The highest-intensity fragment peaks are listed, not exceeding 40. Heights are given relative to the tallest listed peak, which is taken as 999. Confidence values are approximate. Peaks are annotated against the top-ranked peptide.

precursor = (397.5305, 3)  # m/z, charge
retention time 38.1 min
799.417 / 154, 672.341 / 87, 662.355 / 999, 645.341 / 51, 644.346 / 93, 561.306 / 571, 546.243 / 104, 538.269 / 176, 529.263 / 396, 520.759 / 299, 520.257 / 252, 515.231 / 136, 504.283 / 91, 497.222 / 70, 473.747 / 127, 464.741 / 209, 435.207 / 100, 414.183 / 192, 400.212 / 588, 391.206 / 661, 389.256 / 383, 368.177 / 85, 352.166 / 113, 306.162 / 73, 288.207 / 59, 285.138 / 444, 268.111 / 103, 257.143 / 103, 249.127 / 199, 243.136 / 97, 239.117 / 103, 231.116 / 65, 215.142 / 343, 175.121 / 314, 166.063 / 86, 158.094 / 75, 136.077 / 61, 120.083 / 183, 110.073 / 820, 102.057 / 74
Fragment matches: 110.07 immonium H, 175.12 y1, 515.23 b4, 352.17 b3, 546.24 y4-NH3, 435.21 y3, 158.09 y1-NH3, 102.06 immonium E, 306.16 y2, 497.22 b4-H2O, 136.08 immonium Y
Proposed sequence: VHDYLQEMR
Confidence in the match: confident, 99%
Modifications: none; Molecular formula: C51H79N15O16S; Calculated mass: 1189.5550 Da; Bonds covered: 5 of 8
Probable co-eluting peptide: IEFHTGDTLR, charge 3, m/z 396.88; its peaks: 243.14 b2, 288.21 y2, 389.26 y3, 504.28 y4, 561.31 y5, 662.36 y6, 799.42 y7

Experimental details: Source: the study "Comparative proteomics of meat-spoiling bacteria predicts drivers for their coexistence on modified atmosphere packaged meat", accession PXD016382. The sample: material: bacterial cells; medium: meat simulation medium; time: exponential growth phase. Peptides were produced with trypsin as the protease. For these measurements the instrument was Q Exactive HF-X and fragmentation was done by HCD.